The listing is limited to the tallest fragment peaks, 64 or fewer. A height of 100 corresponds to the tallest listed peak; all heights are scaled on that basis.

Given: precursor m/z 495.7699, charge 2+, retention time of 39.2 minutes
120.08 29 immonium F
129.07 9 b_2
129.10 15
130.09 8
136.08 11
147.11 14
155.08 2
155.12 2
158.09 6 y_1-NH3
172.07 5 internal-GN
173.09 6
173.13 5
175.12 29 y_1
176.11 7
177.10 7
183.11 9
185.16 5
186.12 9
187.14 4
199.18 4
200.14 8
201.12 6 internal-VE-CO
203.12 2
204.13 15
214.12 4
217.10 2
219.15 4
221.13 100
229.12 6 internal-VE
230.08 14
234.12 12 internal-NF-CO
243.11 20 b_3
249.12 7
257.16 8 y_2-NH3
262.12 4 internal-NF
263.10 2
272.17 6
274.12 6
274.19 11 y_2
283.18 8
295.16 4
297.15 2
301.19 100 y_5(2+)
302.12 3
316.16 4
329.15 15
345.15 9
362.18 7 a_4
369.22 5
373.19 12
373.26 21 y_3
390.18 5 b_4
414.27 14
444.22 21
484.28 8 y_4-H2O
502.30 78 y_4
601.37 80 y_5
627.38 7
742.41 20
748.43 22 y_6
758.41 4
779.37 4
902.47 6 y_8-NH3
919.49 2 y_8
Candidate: AGNFVEVVR
Reliability: 99%
Chemical formula: C44H71N13O13
Theoretical neutral mass: 989.5294 Da
Explained intensity: 54%
Protein match: DnaJ homolog subfamily B member 11 (DNAJB11, Q9UBS4)
Residues: 147-155
Stretches of unproven order: none

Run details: Sample from Homo sapiens. Dissociation method: HCD.